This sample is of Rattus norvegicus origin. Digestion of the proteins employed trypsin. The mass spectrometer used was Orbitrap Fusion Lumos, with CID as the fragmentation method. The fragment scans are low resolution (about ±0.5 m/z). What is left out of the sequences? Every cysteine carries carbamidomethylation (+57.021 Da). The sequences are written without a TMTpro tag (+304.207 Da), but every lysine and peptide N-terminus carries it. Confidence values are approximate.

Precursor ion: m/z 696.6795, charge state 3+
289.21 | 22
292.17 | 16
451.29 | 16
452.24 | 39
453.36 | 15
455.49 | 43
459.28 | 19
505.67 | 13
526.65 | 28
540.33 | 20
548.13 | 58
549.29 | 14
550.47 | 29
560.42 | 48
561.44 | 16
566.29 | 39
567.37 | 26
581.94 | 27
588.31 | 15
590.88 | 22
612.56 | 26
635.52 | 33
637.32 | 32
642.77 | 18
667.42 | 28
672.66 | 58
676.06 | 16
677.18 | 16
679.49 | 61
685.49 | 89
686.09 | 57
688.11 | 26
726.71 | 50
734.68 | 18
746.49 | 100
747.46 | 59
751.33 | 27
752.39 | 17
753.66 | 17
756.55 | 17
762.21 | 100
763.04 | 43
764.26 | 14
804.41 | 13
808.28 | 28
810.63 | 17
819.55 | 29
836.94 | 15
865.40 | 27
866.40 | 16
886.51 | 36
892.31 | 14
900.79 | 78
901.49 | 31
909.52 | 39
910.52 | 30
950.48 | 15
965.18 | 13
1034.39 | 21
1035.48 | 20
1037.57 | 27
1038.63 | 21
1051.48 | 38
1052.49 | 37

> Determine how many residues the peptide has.
It has 15 residues.

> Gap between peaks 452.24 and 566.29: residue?
The interval measures 114.05 and matches asparagine (N), residue mass 114.04.

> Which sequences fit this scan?
GVVWYQGENNANYNR
Reliability: 99%
Other possibilities: -

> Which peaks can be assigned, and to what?
289.21 -> y2, 452.24 -> y3, 566.29 -> y4, 637.32 -> y5, 751.33 -> y6, 865.40 -> y7, 1051.48 -> y9, 560.42 -> b3, 746.49 -> b4, 909.52 -> b5, 1037.57 -> b6, 548.13 -> b7++, 612.56 -> b8++, 726.71 -> b10++, 762.21 -> b11++, 900.79 -> b13++, 453.36 -> y3 isotope, 561.44 -> b3 isotope, 747.46 -> b4 isotope, 752.39 -> y6 isotope, 866.40 -> y7 isotope, 1038.63 -> b6 isotope